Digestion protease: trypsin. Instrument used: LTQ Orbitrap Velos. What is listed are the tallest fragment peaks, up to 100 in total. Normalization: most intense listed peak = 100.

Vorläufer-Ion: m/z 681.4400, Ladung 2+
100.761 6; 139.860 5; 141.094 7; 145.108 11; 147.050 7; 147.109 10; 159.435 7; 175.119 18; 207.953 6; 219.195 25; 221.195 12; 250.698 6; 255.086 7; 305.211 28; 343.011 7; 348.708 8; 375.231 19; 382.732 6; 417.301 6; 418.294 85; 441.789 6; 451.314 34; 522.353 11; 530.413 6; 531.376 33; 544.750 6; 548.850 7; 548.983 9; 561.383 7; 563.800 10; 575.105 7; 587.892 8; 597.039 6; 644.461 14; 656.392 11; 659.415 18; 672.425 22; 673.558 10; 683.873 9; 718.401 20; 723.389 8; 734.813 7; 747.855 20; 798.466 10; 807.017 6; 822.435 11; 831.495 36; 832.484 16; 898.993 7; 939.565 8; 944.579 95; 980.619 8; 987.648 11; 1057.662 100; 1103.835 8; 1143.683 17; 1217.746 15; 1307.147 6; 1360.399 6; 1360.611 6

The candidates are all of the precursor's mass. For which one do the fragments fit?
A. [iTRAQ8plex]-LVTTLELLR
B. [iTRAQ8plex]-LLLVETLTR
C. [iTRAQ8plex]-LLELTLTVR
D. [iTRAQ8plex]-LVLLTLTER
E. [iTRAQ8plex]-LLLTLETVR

Chosen: E ([iTRAQ8plex]-LLLTLETVR). b and y ions matched to peaks: 3 for A, 7 for B, 7 for C, 3 for D and 9 for E.

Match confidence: good, 90%
Explained peaks: 944.579 [y8], 418.294 [b1], 831.495 [y7], 531.376 [b2], 305.211 [cleaved tag], 672.425 [prec-H2O++], 718.401 [y6], 375.231 [y3], 175.119 [y1], 644.461 [b3], 987.648 [b6]